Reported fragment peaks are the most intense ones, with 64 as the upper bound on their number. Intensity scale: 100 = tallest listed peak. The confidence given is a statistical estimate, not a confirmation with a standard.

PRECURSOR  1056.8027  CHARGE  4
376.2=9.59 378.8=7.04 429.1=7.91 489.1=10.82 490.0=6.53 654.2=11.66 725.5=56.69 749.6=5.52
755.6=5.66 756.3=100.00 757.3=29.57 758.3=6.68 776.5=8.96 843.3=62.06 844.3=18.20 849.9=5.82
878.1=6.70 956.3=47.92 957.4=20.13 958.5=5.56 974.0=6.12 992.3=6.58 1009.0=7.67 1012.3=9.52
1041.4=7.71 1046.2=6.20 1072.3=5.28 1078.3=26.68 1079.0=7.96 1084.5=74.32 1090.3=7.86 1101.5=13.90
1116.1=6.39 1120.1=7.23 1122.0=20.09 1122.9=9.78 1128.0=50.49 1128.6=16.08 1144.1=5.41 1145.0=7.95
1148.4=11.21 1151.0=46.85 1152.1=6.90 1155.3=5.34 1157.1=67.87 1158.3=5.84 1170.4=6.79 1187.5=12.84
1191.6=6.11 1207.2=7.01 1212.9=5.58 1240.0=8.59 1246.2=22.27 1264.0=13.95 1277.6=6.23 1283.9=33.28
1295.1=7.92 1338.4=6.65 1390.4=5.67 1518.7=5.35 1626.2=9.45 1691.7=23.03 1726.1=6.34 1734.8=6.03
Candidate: (tmt)-AQPGAAPGLYQQSAEGSSGQSTATNSQSYTIISPAVLK(tmt), probability 90%
Modifications: a TMT 6/10/11-plex tag on the N-terminus and a TMT 6/10/11-plex tag on K38; Chemical formula: C177[13C]8H297N47[15N]2O63; Calculated monoisotopic mass: 4223.1752 Da; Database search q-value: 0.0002; Neutral mass: 4223.182 Da
Annotation: 376.2 y1, 378.8 y5++, 429.1 b2, 489.1 y2, 654.2 b5, 725.5 b6, 756.3 y5, 757.3 y5 iso1, 843.3 y6, 844.3 y6 iso1, 956.3 y7, 957.4 y7 iso1, 992.3 b9, 1012.3 y17++, 1101.5 b21++, 1148.4 y20++, 1155.3 b10, 1170.4 y9, 1187.5 b23++, 1191.6 y21++, 1264.0 y23++, 1295.1 b25++, 1338.4 b26++, 1518.7 b29-H2O++, 1626.2 b31-H2O++ or b31-NH3++, 1691.7 b32++, 1734.8 b33++

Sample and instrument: The sample was obtained from Mus musculus. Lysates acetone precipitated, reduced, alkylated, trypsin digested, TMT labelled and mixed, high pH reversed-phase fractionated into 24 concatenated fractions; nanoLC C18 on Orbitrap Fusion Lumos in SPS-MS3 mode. Digested with trypsin. Frag. method: CID. MS2 resolution: low (0.5 m/z tolerance).